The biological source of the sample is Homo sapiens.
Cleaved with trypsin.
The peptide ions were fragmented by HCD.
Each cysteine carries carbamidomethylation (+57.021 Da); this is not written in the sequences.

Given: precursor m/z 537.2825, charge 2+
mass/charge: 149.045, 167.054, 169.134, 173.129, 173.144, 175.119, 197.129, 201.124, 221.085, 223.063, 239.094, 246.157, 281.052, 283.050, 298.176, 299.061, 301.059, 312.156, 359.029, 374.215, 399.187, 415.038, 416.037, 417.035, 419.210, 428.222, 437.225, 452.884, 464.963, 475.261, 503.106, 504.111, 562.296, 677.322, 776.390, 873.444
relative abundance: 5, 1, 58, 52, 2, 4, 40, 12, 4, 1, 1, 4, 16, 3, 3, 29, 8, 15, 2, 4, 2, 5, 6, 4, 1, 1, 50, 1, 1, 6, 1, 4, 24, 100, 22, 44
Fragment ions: 169.134 PV-CO internal, 173.129 a(2)+, 175.119 y(1)+, 197.129 PV internal, 201.124 b(2)+, 246.157 y(2)+, 298.176 b(3)+, 312.156 PVD internal, 374.215 y(3)+, 399.187 PVDS internal, 428.222 y(8)-H2O++, 437.225 y(8)++, 475.261 y(4)+, 562.296 y(5)+, 677.322 y(6)+, 776.390 y(7)+, 873.444 y(8)+
Peptide: SLPVDSTQAR
Certainty: 99%
PTMs: none
Chemical formula: C44H76N14O17
Theoretical neutral mass: 1072.5513 Da
Share of listed intensity explained: 82%
Protein: Zinc finger protein 786 (ZNF786, Q8N393)
Residues: 305-314
Organism: Homo sapiens
Residues whose order the peaks leave open: S1-L2